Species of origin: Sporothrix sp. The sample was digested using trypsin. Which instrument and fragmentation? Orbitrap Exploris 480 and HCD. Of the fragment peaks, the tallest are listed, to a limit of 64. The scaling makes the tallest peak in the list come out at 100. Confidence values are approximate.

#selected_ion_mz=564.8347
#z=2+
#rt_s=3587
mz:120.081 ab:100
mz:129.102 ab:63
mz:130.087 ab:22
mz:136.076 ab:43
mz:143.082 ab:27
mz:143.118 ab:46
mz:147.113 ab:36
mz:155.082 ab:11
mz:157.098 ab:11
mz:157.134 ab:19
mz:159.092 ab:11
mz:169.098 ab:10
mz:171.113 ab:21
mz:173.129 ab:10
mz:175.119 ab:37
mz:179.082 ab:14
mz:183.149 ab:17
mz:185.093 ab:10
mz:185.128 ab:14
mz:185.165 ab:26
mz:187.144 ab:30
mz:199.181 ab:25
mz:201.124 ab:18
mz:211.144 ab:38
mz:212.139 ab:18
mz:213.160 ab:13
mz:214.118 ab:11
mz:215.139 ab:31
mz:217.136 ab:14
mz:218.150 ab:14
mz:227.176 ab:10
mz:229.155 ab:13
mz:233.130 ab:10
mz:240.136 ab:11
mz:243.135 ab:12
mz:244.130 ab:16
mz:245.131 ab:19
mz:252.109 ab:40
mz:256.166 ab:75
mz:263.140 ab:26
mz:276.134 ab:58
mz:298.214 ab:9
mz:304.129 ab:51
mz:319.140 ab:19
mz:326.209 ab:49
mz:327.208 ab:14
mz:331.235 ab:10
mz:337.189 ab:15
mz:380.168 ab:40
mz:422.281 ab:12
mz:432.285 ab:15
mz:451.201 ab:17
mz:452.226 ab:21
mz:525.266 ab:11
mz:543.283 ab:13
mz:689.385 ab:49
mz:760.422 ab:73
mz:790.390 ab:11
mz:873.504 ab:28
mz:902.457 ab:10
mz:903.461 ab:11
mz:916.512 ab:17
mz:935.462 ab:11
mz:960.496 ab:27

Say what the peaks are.
y1 = 147.113, y2 = 218.150, y3 = 331.235, y4 = 432.285, y7 = 689.385, y8 = 760.422, y9 = 873.504, b2 = 143.082, b3 = 256.166, y1-H2O = 129.102, y1-NH3 = 130.087, y2-NH3 = 201.124, b5-H2O = 422.281, int ALL = 298.214

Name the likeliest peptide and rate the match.
AALLAGAETLAK (confident)

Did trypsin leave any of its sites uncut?
No site was missed.

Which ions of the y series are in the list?
y1, y2, y3, y4, y7, y8 and y9.

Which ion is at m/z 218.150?
The peak at m/z 218.150 belongs to y2, i.e. the last 2 residues (AK), charge 1+.

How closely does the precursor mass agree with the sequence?
Error in ppm: -0.2 (calculated m/z 564.8348).